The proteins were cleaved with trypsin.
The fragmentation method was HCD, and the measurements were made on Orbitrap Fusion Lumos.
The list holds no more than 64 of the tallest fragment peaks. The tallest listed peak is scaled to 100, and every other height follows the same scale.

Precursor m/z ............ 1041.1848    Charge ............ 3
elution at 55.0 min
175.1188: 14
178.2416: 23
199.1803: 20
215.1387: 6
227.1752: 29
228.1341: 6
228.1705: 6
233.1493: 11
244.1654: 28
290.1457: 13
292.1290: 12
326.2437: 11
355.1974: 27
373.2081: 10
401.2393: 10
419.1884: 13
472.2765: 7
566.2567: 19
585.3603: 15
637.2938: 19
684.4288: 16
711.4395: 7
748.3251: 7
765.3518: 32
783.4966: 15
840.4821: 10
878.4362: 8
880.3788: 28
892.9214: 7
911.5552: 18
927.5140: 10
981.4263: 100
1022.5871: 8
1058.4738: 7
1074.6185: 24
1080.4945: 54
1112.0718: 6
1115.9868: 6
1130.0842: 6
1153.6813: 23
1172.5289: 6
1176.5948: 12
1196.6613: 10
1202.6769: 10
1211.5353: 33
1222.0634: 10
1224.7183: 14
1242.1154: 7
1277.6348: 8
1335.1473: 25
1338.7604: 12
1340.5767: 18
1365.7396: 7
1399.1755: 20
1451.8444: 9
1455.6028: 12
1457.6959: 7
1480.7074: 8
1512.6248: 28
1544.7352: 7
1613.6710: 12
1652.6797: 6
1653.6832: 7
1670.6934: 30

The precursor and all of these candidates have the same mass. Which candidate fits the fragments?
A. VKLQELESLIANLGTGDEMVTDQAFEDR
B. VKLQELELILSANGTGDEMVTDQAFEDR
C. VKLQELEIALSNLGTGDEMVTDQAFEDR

Selected: A, VKLQELESLIANLGTGDEMVTDQAFEDR. The number of matched b and y ions is 23 for A, 19 for B and 21 for C.

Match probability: 0.99
Assignments: {"y1": 175.1188, "internal LI-CO": 199.1803, "internal LI": 227.1752, "internal NL": 228.1341, "b2": 228.1705, "y2": 290.1457, "y3": 419.1884, "y4": 566.2567, "y5": 637.2938, "b6": 711.4395, "y6-NH3": 748.3251, "y6": 765.3518, "b7": 840.4821, "y7": 880.3788, "b8": 927.5140, "y8": 981.4263, "b9-H2O": 1022.5871, "y9": 1080.4945, "b10": 1153.6813, "y10": 1211.5353, "b11": 1224.7183, "b12": 1338.7604, "y11": 1340.5767, "b13": 1451.8444, "y12": 1455.6028, "y13": 1512.6248, "y14": 1613.6710, "y15-H2O": 1652.6797, "y15-H2O 13C": 1653.6832, "y15": 1670.6934}